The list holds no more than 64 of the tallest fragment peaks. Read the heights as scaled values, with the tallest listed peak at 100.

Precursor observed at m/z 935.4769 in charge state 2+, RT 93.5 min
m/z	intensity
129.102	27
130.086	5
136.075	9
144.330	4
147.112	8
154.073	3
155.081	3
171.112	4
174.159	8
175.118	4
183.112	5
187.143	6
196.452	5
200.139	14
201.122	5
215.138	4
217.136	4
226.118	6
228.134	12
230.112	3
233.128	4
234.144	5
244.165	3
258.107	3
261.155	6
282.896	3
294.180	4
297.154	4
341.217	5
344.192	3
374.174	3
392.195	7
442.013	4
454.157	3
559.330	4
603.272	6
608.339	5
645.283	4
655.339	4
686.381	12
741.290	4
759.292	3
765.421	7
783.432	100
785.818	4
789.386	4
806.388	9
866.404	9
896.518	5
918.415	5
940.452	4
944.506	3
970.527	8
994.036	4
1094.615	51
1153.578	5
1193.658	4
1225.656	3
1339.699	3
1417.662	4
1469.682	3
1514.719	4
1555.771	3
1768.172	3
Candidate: NLSTDGGMPTLPPGGGLASK
Certainty: confident, 99%
Modifications: none
Formula: C79H132N22O28S
Mass error: +4.8 ppm
Bonds covered: 10 of 19
Protein match: protein-serine/threonine phosphatase (PPM1B, A0A671XY65)
Annotation: y_1-H2O = 129.102; y_1-NH3 = 130.086; y_1 = 147.112; int(PG) = 155.081; int(GL) = 171.112; int(LS-H2O) = 183.112; int(TL-CO) = 187.143; a_2 = 200.139; int(LS) = 201.122; int(TL) = 215.138; b_2 = 228.134; y_2 = 234.144; b_3-H2O = 297.154; b_7 = 645.283; y_8 = 686.381; b_8-NH3 = 759.292; y_9-H2O = 765.421; y_9 = 783.432; y_10 = 896.518; y_12 = 1094.615; y_13 = 1225.656; y_15 = 1339.699; y_17 = 1555.771

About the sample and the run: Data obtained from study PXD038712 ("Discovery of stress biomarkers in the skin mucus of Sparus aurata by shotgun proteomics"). The sample derives from Sparus aurata. Recorded for this sample: material: skin mucus; treatment: hypoxia. Digestion enzyme: trypsin. Instrument: Q Exactive.